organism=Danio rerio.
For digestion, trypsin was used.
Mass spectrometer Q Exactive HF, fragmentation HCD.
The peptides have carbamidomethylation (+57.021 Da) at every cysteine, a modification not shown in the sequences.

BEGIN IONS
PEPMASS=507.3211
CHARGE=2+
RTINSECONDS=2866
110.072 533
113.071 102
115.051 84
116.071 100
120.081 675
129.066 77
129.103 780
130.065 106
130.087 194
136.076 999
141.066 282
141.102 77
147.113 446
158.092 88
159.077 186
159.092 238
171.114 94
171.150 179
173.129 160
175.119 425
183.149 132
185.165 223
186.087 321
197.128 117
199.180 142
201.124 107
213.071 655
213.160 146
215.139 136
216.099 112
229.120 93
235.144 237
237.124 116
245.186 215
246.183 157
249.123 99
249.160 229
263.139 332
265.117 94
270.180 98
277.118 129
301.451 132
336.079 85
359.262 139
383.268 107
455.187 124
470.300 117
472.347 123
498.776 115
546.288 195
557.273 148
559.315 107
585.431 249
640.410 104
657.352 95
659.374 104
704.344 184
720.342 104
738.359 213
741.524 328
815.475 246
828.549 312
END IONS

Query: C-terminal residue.
Lysine (K)

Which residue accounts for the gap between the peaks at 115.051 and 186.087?
It works out to 71.036, which fits alanine (A) (residue mass 71.037).

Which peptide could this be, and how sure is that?
1) GGASGVLLIVK: confident, 99%

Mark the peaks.
147.11: y1 +K, 246.18: y2 +V, 359.26: y3 +I, 472.35: y4 +L, 585.43: y5 +L, 741.52: y7 +GV, 828.55: y8 +S, 115.05: b2 +GG, 186.09: b3 +A, 129.10: y1-H2O, 130.09: y1-NH3, 470.30: y10-NH3++, 158.09: a3